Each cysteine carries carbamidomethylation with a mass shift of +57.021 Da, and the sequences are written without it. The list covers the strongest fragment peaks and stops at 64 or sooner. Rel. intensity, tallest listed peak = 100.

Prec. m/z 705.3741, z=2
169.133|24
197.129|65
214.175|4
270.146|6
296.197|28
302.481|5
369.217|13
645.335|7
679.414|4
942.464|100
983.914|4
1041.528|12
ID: TAPVVPAEGGAVEGR (confidence 0.90)
Mods: none; Elemental formula: C60H100N18O21; Theoretical neutral mass: 1408.7310 Da; Precursor mass error: +1.8 ppm; Bonds covered: 4 of 14; Precursor neutral mass: 1408.734 Da
Ion assignments: 645.335 = y7, 942.464 = y10, 1041.528 = y11, 270.146 = b3, 369.217 = b4, 169.133 = int. PV-28, 197.129 = int. PV, 296.197 = int. PVV

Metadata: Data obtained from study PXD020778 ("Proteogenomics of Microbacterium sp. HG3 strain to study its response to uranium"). Biological source: Microbacterium sp. Recorded for this sample: strain: HG3. Proteins were subjected to digestion with trypsin. These spectra were measured on Q Exactive HF.